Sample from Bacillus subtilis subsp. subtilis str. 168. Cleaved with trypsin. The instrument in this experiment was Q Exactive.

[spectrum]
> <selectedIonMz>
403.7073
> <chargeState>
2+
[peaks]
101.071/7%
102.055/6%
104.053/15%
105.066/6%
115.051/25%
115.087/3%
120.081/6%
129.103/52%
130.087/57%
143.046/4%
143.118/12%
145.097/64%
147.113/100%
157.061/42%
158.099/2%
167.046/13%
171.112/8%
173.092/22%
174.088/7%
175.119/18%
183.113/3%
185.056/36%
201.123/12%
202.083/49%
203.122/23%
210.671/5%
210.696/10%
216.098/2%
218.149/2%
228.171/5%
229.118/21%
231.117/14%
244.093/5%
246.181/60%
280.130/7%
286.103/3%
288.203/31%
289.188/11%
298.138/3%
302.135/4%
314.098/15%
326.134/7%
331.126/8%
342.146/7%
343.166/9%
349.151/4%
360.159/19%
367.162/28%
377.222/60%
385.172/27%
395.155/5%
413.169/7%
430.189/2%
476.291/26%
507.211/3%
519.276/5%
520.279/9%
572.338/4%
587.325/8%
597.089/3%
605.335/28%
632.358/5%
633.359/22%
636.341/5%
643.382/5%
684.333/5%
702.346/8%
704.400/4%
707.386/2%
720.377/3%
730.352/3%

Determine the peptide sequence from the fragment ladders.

The precursor is at m/z 403.7073, its charge is 2+, and its neutral mass is 805.400 Da.

y series read C-terminus first; origin at water plus a proton (19.018):
y1 147.113: +128.095 = K
y2 246.181: +99.068 = V
y3 377.222: +131.041 = M
y4 476.291: +99.069 = V
y5 605.335: +129.044 = E
Intact peptide (MH+) less the final y ion: 201.07 = a gap (could be N + S, in either order)

b fragments, read from the N-terminus, starting with one proton (1.007):
b2 202.083: +201.076 = a gap (could be N + S, in either order)
b3 331.126: +129.043 = E

Partial sequence: <201.076>EVMVK.

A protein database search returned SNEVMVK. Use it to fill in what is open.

- SN: calculated 201.075, observed 201.076
The whole peptide comes to 805.400 Da, against 805.400 measured.

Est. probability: 0.99
Ion assignments: 102.055 -> Imm-E, 104.053 -> Imm-M, 129.103 -> y1-H2O, 130.087 -> y1-NH3, 147.113 -> y1, 174.088 -> a2, 185.056 -> b2-NH3, 201.123 -> internal EV-CO, 202.083 -> b2, 203.122 -> internal VM-CO, 216.098 -> internal NE-CO, 228.171 -> y2-H2O, 229.118 -> internal EV, 231.117 -> internal VM, 244.093 -> internal NE, 246.181 -> y2, 314.098 -> b3-NH3, 331.126 -> b3, 360.159 -> internal EVM, 377.222 -> y3, 413.169 -> b4-NH3, 476.291 -> y4, 587.325 -> y5-H2O, 605.335 -> y5, 702.346 -> y6-NH3